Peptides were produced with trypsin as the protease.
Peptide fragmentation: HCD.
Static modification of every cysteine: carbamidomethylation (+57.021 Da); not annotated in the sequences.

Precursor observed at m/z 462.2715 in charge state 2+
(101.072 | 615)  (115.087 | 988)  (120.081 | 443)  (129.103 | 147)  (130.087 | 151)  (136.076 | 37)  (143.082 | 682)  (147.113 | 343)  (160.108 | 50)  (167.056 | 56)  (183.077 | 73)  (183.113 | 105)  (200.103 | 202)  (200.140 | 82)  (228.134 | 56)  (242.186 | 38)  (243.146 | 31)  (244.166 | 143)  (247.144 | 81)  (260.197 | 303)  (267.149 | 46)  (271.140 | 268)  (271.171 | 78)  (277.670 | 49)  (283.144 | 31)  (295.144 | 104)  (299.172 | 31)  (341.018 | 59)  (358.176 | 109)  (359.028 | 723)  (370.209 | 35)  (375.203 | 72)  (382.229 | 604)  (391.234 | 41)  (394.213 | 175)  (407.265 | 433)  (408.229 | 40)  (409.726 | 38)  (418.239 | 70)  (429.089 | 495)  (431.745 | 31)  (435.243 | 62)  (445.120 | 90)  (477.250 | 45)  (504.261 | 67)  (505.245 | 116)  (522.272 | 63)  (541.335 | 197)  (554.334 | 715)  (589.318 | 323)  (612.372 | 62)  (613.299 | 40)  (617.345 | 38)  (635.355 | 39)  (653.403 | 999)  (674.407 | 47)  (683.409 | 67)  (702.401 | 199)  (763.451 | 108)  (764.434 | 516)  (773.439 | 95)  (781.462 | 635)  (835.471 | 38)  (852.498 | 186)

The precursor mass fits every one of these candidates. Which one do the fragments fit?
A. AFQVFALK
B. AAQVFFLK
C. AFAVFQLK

B

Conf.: firm
Ion assignments: 653.403 y5, 115.087 a2, 554.334 y4, 143.082 b2, 781.462 y6, 101.072 imm. Q, 764.434 y6-NH3, 120.081 imm. F, 407.265 y3, 147.113 y1, 260.197 y2, 271.140 b3, 200.103 internal AQ, 852.498 y7, 394.213 internal VFF, 130.087 y1-NH3, 129.103 y1-H2O, 295.144 internal FF, 200.140 internal QV-CO, 247.144 internal VF, 375.203 internal QVF, 418.239 y7-NH3++, 522.272 internal QVFF, 228.134 internal QV, 277.670 y4++, 267.149 internal FF-CO, 391.234 y6++, 408.229 internal FFL, 835.471 y7-NH3, 242.186 y2-H2O, 370.209 b4, 299.172 internal AQV, 243.146 a3